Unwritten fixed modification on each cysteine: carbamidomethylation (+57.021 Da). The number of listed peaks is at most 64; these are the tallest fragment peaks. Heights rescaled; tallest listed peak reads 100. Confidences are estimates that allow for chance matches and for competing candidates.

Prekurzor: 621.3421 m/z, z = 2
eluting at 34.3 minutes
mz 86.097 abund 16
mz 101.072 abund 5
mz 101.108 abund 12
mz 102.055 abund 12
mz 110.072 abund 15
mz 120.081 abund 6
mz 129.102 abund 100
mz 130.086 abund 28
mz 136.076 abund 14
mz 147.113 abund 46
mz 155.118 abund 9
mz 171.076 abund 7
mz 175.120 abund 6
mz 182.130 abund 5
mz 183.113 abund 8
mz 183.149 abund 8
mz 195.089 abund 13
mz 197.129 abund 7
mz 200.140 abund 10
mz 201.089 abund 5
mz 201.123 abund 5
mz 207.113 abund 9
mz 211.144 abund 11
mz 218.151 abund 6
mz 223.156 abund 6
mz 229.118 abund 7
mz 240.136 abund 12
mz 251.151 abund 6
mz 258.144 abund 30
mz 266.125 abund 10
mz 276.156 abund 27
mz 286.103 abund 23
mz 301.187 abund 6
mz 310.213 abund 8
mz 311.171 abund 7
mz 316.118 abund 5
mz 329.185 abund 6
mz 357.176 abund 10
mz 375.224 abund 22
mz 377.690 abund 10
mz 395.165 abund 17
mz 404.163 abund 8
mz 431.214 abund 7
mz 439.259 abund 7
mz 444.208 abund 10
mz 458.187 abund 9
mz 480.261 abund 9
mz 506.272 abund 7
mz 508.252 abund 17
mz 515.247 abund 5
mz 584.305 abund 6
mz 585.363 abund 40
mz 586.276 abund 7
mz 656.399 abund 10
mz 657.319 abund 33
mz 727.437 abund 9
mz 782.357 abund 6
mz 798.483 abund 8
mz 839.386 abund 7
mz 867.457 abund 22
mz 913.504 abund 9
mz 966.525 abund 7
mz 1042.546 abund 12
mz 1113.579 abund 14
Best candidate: KAEDAAAPIVEK, probability 99%
Mods: none; Molecular formula: C54H92N14O19; Mass error: +2.7 ppm; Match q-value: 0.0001; Neutral mass: 1240.670 Da
Explained peaks:
- y(1), 147.113
- y(2), 276.156
- y(3), 375.224
- y(5), 585.363
- y(6), 656.399
- y(7), 727.437
- y(9), 913.504
- y(10), 1042.546
- y(11), 1113.579
- b(2), 200.140
- b(3), 329.185
- b(4), 444.208
- b(5), 515.247
- b(7), 657.319
- b(8)(2+), 377.690
- b(9), 867.457
- b(10), 966.525
- y(1)-H2O, 129.102
- y(1)-NH3, 130.086
- y(2)-H2O, 258.144
- b(2)-H2O, 182.130
- b(2)-NH3, 183.113
- b(3)-H2O, 311.171
- a(1), 101.108
- a(3), 301.187
- PI-CO internal, 183.149
- AE internal, 201.089
- VE-CO internal, 201.123
- PI internal, 211.144
- VE internal, 229.118
- AAP internal, 240.136
- PIV internal, 310.213
- PIVE internal, 439.259
- L/I immonium, 86.097
- E immonium, 102.055

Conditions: Species in the dataset: Caenorhabditis elegans and Homo sapiens. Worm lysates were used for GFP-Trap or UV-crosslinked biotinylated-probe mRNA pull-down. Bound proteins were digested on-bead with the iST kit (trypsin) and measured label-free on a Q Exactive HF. Proteins were digested with trypsin. The instrument was Q Exactive HF, and the fragmentation method was HCD.